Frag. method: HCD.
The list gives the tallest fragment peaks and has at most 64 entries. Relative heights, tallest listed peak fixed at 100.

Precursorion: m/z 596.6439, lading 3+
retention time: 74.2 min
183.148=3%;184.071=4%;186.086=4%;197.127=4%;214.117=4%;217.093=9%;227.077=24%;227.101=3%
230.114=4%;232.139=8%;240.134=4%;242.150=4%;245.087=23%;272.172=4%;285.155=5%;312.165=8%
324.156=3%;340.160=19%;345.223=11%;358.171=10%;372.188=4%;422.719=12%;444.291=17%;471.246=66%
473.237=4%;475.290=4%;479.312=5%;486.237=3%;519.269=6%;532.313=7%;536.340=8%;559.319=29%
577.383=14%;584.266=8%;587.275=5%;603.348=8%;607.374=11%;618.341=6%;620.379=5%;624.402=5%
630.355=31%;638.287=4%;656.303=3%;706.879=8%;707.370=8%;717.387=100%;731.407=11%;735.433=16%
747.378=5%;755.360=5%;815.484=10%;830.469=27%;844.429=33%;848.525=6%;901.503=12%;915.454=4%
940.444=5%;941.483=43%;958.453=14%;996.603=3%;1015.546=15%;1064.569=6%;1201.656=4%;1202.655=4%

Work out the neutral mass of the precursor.
A neutral mass of 1786.910 Da follows from (m/z − 1.00728) × 3.

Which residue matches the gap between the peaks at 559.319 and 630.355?
The gap comes to 71.036. The residue that fits is alanine (A), residue mass 71.037.

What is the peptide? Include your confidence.
[+43.0058]-GGSIQTSVNALSADVLGR - 0.99

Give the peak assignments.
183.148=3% unassigned;184.071=4% unassigned;186.086=4% int. NA;197.127=4% unassigned;214.117=4% int. VN;217.093=9% a3;227.077=24% b3-H2O;227.101=3% unassigned
230.114=4% int. QT;232.139=8% y2;240.134=4% unassigned;242.150=4% int. IQ;245.087=23% b3;272.172=4% unassigned;285.155=5% int. VNA;312.165=8% unassigned
324.156=3% unassigned;340.160=19% b4-H2O;345.223=11% y3;358.171=10% b4;372.188=4% int. SVNA;422.719=12% unassigned;444.291=17% y4;471.246=66% unassigned
473.237=4% unassigned;475.290=4% unassigned;479.312=5% unassigned;486.237=3% unassigned;519.269=6% unassigned;532.313=7% unassigned;536.340=8% unassigned;559.319=29% y5
577.383=14% unassigned;584.266=8% unassigned;587.275=5% b6;603.348=8% unassigned;607.374=11% unassigned;618.341=6% unassigned;620.379=5% unassigned;624.402=5% unassigned
630.355=31% y6;638.287=4% unassigned;656.303=3% b7-H2O;706.879=8% y14-H2O++;707.370=8% y14-NH3++;717.387=100% y7;731.407=11% unassigned;735.433=16% unassigned
747.378=5% unassigned;755.360=5% b8-H2O;815.484=10% unassigned;830.469=27% y8;844.429=33% unassigned;848.525=6% unassigned;901.503=12% y9;915.454=4% unassigned
940.444=5% b10-H2O;941.483=43% unassigned;958.453=14% b10;996.603=3% unassigned;1015.546=15% y10;1064.569=6% unassigned;1201.656=4% y12;1202.655=4% y12 13C

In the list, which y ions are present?
y2, y3, y4, y5, y6, y7, y8, y9, y10 and y12.

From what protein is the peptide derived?
T-complex protein 1 subunit eta (CCT7, Q99832), residues 327 to 344.